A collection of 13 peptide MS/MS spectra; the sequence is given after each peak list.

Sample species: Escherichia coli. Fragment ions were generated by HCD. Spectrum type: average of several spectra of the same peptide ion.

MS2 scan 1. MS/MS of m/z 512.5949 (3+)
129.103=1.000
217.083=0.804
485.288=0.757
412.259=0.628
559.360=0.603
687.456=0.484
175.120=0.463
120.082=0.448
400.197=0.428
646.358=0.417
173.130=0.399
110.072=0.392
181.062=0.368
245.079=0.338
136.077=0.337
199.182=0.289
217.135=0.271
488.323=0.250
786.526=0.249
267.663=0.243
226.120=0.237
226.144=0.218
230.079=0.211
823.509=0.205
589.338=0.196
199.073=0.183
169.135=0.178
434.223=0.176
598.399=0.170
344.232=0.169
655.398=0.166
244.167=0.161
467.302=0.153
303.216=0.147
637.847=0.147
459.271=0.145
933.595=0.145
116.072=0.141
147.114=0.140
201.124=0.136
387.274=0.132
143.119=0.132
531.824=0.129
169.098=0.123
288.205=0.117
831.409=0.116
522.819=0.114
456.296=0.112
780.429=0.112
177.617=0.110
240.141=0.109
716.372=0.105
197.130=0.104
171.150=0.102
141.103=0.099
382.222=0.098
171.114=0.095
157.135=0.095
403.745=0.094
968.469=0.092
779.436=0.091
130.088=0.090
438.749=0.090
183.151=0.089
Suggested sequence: DENDEFVKATVIR
Posterior probability: 99%
Explained intensity: 35%; Bonds covered: 11 of 12; From protein: 2,3-bisphosphoglycerate-independent phosphoglycerate mutase (gpmI, P37689); Protein positions: 230-242; Order not shown by the fragments: D1-E2
Peak identities: y1 175.12 | y2 288.21 | y3 387.27 | y4 488.32 | y5 559.36 | y6 687.46 | y6(2+) 344.23 | y7 786.53 | y8 933.60 | y8(2+) 467.30 | y9(2+) 531.82 | y10(2+) 589.34 | y11(2+) 646.36 | b2 245.08 | y9-H2O(2+) 522.82 | y11-NH3(2+) 637.85 | a2 217.08 | immonium F 120.08

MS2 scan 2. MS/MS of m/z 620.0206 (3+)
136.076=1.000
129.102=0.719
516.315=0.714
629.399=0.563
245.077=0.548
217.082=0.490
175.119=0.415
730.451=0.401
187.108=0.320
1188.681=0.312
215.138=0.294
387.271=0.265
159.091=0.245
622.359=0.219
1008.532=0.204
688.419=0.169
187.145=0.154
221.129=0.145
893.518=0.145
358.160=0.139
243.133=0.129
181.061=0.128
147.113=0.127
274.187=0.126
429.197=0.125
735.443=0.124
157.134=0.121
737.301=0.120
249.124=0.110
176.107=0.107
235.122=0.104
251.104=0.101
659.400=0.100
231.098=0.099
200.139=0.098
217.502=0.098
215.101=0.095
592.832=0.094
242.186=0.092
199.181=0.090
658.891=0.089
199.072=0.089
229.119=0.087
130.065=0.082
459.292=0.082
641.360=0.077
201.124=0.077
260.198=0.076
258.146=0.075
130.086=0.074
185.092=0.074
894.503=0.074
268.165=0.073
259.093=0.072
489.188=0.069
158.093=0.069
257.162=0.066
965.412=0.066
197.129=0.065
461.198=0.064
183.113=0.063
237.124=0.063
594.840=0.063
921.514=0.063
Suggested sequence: DELAIKPGLWLYAQIK
Posterior probability: 99%
Explained intensity: 42%; Bonds covered: 11 of 15; From protein: Molybdenum import ATP-binding protein ModC (modC, P09833); Protein positions: 331-346; Order not shown by the fragments: D1-E2, P7-L9, A13-Q14
Peak identities: y1 147.11 | y2 260.20 | y4 459.29 | y5 622.36 | y6 735.44 | y7 921.51 | y10 1188.68 | y10(2+) 594.84 | y11(2+) 658.89 | b2 245.08 | b3 358.16 | b4 429.20 | y1-H2O 129.10 | y1-NH3 130.09 | y2-H2O 242.19 | a2 217.08 | internal PGL 268.17 | immonium Y 136.08 | immonium W 159.09 | y11(2+) 13C 659.40

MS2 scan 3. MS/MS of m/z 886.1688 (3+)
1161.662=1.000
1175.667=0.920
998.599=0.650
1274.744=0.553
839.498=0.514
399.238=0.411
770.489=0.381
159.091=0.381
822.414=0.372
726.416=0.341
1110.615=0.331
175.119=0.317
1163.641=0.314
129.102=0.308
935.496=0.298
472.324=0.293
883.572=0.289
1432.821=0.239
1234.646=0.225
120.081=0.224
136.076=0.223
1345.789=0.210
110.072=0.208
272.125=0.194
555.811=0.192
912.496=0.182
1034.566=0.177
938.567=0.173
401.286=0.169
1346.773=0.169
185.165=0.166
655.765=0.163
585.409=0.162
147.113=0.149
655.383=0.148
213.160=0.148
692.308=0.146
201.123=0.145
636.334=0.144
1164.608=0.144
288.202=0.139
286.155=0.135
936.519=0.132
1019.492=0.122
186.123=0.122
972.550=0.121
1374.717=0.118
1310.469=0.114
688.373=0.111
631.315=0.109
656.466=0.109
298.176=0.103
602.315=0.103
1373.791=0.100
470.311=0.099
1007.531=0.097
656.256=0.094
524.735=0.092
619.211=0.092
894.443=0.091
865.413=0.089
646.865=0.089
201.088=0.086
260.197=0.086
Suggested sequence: ASGKPTLAIVGDLSALYDLN[Deamidated]ALALLR
Posterior probability: 90%
Explained intensity: 24%; Bonds covered: 11 of 25; From protein: 2-succinyl-5-enolpyruvyl-6-hydroxy-3-cyclohexene-1-carboxylate synthase (menD, P17109); Protein positions: 431-456; Order not shown by the fragments: A1-L7, G11-D12, L13-S14, A15-A21
Peak identities: y1 175.12 | y2 288.20 | y3 401.29 | y4 472.32 | y5 585.41 | y12 1346.77 | b7 655.38 | b8 726.42 | b9 839.50 | b10 938.57 | b12 1110.62 | b12(2+) 555.81 | b14-H2O(2+) 646.87 | internal VGD 272.13 | immonium Y 136.08

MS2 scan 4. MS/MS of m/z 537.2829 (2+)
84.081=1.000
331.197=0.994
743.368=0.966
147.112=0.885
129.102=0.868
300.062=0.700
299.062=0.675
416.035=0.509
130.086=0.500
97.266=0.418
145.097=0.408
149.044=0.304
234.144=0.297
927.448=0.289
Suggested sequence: ATGEREVPSK
Posterior probability: 90%
Explained intensity: 70%; Bonds covered: 3 of 9; From protein: Transcriptional repressor NrdR (nrdR, P0A8D0); Protein positions: 97-106; Order not shown by the fragments: A1-V7
Peak identities: y1 147.11 | y2 234.14 | y3 331.20 | b7 743.37 | b9 927.45 | y1-H2O 129.10 | y1-NH3 130.09 | a2 145.10 | immonium K-NH3 84.08

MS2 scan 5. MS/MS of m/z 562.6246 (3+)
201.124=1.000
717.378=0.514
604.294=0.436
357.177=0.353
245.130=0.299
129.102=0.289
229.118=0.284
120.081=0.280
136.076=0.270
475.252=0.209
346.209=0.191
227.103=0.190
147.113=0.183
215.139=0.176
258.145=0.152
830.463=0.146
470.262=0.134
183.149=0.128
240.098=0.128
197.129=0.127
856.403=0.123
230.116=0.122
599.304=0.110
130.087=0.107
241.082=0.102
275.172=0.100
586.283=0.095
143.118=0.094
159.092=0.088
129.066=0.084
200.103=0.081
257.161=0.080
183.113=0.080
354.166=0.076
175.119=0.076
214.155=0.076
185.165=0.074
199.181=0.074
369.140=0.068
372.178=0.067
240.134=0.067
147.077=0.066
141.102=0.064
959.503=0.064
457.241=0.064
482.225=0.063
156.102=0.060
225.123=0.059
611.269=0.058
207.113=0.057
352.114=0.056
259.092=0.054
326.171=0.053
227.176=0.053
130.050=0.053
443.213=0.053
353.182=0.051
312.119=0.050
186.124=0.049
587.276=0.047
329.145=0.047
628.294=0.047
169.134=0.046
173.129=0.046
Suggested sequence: DIQLEQELLEEAQK
Posterior probability: 99%
Explained intensity: 61%; Bonds covered: 12 of 13; Order not shown by the fragments: D1-I2
Peak identities: y1 147.11 | y2 275.17 | y3 346.21 | y4 475.25 | y5 604.29 | y6 717.38 | y7 830.46 | y8 959.50 | b2 229.12 | b3 357.18 | b4 470.26 | b5 599.30 | b7 856.40 | y1-H2O 129.10 | y1-NH3 130.09 | y2-H2O 257.16 | y2-NH3 258.15 | y4-H2O 457.24 | y5-H2O 586.28 | a2 201.12 | internal LL-CO 199.18 | internal AQ 200.10 | internal LL 227.18 | internal EE-H2O 241.08 | internal EE 259.09 | internal EAQ 329.15 | internal LEE-H2O 354.17 | internal LEE 372.18 | internal LEEA 443.21

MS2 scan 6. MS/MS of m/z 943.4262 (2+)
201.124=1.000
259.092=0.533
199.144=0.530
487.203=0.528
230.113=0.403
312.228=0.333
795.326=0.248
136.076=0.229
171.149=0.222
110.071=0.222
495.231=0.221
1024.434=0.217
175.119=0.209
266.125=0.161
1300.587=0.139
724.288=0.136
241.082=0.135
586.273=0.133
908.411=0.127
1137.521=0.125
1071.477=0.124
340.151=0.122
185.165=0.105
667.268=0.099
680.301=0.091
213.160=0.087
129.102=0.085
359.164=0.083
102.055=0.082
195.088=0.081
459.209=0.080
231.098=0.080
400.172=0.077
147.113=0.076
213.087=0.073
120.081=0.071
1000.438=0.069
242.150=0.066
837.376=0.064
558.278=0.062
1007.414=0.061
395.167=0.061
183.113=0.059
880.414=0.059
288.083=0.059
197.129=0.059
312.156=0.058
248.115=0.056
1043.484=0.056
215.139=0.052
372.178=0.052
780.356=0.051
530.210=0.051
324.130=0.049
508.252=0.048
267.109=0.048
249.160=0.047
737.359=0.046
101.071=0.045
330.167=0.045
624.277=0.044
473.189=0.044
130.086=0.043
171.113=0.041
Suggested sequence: DIEEVYLN[Deamidated]GDLEHGAPN
Posterior probability: 99%
Explained intensity: 58%; Bonds covered: 8 of 16; From protein: Cysteine desulfurase IscS (iscS, P0A6B7); Protein positions: 283-299; Order not shown by the fragments: D1-E4, N8-D10, H13-A15, P16-N17
Peak identities: y2 230.11 | y5 495.23 | y6 624.28 | y7 737.36 | y10 1024.43 | y11 1137.52 | y12 1300.59 | b4 487.20 | b5 586.27 | y2-NH3 213.09 | y10-NH3 1007.41 | b3-H2O 340.15 | a2 201.12 | a3 330.17 | a4 459.21 | a5 558.28 | internal HG 195.09 | internal EE-CO 231.10 | internal EE-H2O 241.08 | internal EE 259.09 | internal HGA 266.13 | internal EH 267.11 | internal N[Deamidated]GD 288.08 | internal EHG 324.13 | internal IEE 372.18 | internal EHGA 395.17 | immonium E 102.06 | immonium H 110.07 | immonium Y 136.08

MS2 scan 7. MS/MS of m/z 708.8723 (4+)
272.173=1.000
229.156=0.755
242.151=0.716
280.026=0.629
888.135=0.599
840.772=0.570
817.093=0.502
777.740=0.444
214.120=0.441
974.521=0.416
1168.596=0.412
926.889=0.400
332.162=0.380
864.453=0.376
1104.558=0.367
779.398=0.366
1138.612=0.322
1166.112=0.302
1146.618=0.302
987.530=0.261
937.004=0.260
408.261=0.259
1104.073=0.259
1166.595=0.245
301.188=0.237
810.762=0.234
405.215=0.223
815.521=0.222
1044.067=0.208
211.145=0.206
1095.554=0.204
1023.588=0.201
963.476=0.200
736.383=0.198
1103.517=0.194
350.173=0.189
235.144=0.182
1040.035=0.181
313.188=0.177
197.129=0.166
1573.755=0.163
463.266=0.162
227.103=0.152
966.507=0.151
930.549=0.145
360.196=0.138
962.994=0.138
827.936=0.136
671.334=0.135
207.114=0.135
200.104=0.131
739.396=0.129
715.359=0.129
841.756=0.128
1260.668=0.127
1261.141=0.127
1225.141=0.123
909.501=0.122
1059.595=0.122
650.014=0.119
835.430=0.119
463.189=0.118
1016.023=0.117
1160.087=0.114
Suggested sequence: AVAAALEQMPRFNSSLSEDGQRLTLK
Posterior probability: 99%
Explained intensity: 50%; Bonds covered: 13 of 25; From protein: Dihydrolipoyllysine-residue acetyltransferase component of pyruvate dehydrogenase complex (aceF, P06959); Protein positions: 466-491; Order not shown by the fragments: A1-V2, P10-R11, F12-L16, G20-K26
Peak identities: y7 815.52 | y7(2+) 408.26 | y8 930.55 | y9 1059.60 | y10 1146.62 | y17(2+) 974.52 | y17(3+) 650.01 | y18(2+) 1040.04 | y19(2+) 1104.07 | y19(3+) 736.38 | y20(2+) 1168.60 | y20(3+) 779.40 | y21(2+) 1225.14 | y21(3+) 817.09 | y22(2+) 1260.67 | y22(3+) 840.77 | y23(3+) 864.45 | y24(3+) 888.14 | b3 242.15 | b4 313.19 | b11 1138.61 | y4-NH3(2+) 229.16 | y19-NH3(2+) 1095.55 | y20-NH3(2+) 1160.09 | b16-NH3(2+) 835.43 | internal AAA 214.12 | y19(2+) 13C 1104.56

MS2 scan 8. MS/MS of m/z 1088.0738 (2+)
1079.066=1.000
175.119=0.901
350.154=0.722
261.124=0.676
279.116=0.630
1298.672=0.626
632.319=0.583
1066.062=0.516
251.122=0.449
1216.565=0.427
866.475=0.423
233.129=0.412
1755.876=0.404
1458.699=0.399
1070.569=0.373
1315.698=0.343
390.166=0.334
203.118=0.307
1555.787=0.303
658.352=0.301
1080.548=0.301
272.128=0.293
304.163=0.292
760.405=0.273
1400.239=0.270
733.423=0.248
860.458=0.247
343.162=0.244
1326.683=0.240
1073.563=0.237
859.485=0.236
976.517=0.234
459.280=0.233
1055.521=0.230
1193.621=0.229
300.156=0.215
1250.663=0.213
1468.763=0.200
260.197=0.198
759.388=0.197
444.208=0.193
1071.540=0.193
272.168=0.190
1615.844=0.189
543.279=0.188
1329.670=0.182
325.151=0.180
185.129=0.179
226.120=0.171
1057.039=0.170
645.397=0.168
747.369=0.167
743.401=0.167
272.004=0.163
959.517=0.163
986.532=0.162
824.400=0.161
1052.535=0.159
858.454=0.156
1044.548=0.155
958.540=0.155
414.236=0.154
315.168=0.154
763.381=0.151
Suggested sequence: ATAAEVFGLPLETVTSEQRR
Posterior probability: 99%
Explained intensity: 35%; Bonds covered: 9 of 19; From protein: DNA polymerase I (polA, P00582); Protein positions: 736-755; Order not shown by the fragments: A1-A4, P10-E12, T13-E17, Q18-R19
Peak identities: y1 175.12 | y3 459.28 | y8 976.52 | y11 1315.70 | y11(2+) 658.35 | y13(2+) 743.40 | y15(2+) 866.48 | b4 315.17 | b5 444.21 | b6 543.28 | b8 747.37 | b9 860.46 | y7-NH3 858.45 | y11-NH3 1298.67 | y13-NH3 1468.76 | y14-NH3 1615.84 | b3-H2O 226.12 | parent-H2O(2+) 1079.07 | internal AAE 272.13 | internal AEV 300.16 | internal VFG 304.16

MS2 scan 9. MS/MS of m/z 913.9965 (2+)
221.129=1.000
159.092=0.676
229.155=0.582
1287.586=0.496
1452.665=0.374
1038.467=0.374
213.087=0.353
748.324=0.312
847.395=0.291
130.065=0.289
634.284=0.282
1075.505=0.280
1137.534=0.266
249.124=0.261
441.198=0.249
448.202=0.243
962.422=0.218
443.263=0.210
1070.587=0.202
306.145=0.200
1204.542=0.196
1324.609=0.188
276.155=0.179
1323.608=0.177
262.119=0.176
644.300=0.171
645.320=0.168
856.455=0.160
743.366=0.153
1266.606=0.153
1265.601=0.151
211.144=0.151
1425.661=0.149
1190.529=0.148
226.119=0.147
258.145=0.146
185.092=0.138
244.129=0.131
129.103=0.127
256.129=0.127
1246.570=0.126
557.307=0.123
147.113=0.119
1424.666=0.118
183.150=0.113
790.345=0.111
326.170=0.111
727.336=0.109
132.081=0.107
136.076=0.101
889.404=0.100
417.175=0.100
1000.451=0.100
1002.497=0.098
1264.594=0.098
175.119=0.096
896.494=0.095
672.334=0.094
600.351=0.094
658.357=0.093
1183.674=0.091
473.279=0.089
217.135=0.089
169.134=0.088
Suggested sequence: ATTLADAITLLADNPQAK
Posterior probability: 90%
Explained intensity: 11%; Bonds covered: 8 of 17; Order not shown by the fragments: A1-A7, T9-L10, P15-A17
Peak identities: y1 147.11 | y4 443.26 | y5 557.31 | y6 672.33 | y7 743.37 | y8 856.46 | y10 1070.59 | y11 1183.67 | y1-H2O 129.10 | b3-H2O 256.13

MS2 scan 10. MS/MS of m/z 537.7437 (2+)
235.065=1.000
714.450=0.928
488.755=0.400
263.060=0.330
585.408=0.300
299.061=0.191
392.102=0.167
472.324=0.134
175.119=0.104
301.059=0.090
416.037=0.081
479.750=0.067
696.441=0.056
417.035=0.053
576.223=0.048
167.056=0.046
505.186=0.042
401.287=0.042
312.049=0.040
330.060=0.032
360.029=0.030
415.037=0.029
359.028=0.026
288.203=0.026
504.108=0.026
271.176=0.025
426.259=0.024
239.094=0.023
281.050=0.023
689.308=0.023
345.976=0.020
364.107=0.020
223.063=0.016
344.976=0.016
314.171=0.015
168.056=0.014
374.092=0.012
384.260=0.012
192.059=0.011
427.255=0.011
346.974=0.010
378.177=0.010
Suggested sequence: C[Pyro-carbamidomethyl]H[Phospho]ELALLR
Posterior probability: 99%
Explained intensity: 45%; Bonds covered: 6 of 7; From protein: 5-methyltetrahydropteroyltriglutamate--homocysteine methyltransferase (metE, P25665); Protein positions: 353-360; Order not shown by the fragments: C1-H2
Peak identities: y1 175.12 | y2 288.20 | y3 401.29 | y4 472.32 | y5 585.41 | y6 714.45 | y2-NH3 271.18 | y3-NH3 384.26 | y6-H2O 696.44 | parent-H3PO4(2+) 488.76 | internal ELA 314.17 | internal ELAL 427.26

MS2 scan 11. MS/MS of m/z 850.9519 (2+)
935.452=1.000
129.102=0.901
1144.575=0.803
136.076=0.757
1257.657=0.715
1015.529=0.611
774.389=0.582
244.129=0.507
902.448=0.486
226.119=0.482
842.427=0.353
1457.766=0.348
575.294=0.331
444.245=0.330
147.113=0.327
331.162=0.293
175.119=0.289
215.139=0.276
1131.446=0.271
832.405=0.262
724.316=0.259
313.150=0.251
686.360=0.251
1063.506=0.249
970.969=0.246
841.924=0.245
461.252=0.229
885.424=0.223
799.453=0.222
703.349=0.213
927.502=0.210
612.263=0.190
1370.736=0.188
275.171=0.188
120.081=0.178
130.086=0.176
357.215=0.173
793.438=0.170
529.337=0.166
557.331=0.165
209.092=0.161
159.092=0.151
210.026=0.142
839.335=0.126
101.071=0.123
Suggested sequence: DKSILELQAQNWQK
Posterior probability: 99%
Explained intensity: 66%; Bonds covered: 13 of 13; From protein: Poly-beta-1,6-N-acetyl-D-glucosamine N-deacetylase (pgaB, P75906); Protein positions: 602-615; Order not shown by the fragments: none
Peak identities: y1 147.11 | y2 275.17 | y3 461.25 | y4 575.29 | y5 703.35 | y6 774.39 | y7 902.45 | y8 1015.53 | y9 1144.58 | y10 1257.66 | y11 1370.74 | y12 1457.77 | y13(2+) 793.44 | b2 244.13 | b3 331.16 | b4 444.25 | b5 557.33 | b7 799.45 | b8 927.50 | y1-H2O 129.10 | y1-NH3 130.09 | y7-NH3 885.42 | b2-H2O 226.12 | b3-H2O 313.15 | a5 529.34 | parent-NH3(2+) 842.43 | immonium Q 101.07 | immonium W 159.09

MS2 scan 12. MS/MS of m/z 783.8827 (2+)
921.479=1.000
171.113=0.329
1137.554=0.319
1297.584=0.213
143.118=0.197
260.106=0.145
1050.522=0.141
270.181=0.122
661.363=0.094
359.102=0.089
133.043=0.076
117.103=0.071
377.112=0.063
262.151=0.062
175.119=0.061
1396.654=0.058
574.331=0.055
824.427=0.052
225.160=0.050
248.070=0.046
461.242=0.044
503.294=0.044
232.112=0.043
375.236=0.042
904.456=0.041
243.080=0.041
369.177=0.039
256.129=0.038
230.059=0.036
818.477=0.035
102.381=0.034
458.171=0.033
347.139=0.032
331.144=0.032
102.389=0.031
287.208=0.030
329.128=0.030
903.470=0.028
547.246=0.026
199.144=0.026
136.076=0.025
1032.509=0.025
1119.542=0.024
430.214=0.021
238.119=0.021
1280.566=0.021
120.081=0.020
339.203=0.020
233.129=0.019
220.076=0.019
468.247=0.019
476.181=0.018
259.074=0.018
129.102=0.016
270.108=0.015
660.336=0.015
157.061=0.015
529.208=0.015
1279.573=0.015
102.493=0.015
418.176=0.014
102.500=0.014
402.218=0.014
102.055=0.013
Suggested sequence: AVVC[Carbamidomethyl]SEPYSAQLSR
Posterior probability: 99%
Explained intensity: 85%; Bonds covered: 12 of 13; From protein: Ribose-5-phosphate isomerase B (rpiB, P37351); Protein positions: 84-97; Order not shown by the fragments: A1-V2
Peak identities: y1 175.12 | y2 262.15 | y3 375.24 | y4 503.29 | y5 574.33 | y6 661.36 | y7 824.43 | y8 921.48 | y8(2+) 461.24 | y9 1050.52 | y10 1137.55 | y11 1297.58 | y12 1396.65 | b2 171.11 | b3 270.18 | b4 430.21 | y8-H2O 903.47 | y8-NH3 904.46 | y9-H2O 1032.51 | y10-H2O 1119.54 | y11-H2O 1279.57 | y11-NH3 1280.57 | a2 143.12 | a4 402.22 | internal VV 199.14 | internal C[Carbamidomethyl]S-CO 220.08 | internal C[Carbamidomethyl]S-H2O 230.06 | internal VC[Carbamidomethyl]-CO 232.11 | internal C[Carbamidomethyl]S 248.07 | internal VC[Carbamidomethyl] 260.11 | internal VC[Carbamidomethyl]S-H2O 329.13 | internal VC[Carbamidomethyl]S 347.14 | internal C[Carbamidomethyl]SE-H2O 359.10 | internal C[Carbamidomethyl]SE 377.11 | internal VC[Carbamidomethyl]SE 476.18 | internal PYSAQ 547.25 | internal PYSAQL 660.34 | immonium E 102.06 | immonium C(cam) 133.04 | immonium Y 136.08

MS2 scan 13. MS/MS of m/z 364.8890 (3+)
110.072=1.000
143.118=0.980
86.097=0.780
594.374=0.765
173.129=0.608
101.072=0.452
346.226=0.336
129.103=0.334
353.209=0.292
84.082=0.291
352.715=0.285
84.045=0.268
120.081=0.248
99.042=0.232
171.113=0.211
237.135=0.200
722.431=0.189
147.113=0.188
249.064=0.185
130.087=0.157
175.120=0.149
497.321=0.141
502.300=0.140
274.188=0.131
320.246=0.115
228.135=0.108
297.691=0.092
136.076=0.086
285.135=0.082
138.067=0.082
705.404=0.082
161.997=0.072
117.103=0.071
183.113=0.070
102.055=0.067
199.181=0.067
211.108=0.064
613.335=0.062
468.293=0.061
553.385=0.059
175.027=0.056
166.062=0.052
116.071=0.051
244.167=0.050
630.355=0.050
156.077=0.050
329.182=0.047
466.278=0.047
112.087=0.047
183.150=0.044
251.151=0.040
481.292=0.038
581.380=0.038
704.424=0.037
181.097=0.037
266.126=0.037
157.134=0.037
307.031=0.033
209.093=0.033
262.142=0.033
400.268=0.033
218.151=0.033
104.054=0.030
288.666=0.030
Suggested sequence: AVTVQPPRPK
Posterior probability: 99%
Explained intensity: 40%; Bonds covered: 7 of 9; From protein: UPF0313 protein YgiQ (ygiQ, Q46861); Protein positions: 276-285; Order not shown by the fragments: A1-V2, T3-V4
Peak identities: y1 147.11 | y2 244.17 | y3 400.27 | y4 497.32 | y5 594.37 | y5(2+) 297.69 | y6 722.43 | b2 171.11 | y1-H2O 129.10 | y1-NH3 130.09 | y6-NH3 705.40 | a2 143.12 | internal TVQ 329.18 | immonium Q-NH3 84.05 | immonium K-NH3 84.08 | immonium Q 101.07 | immonium R-NH3 112.09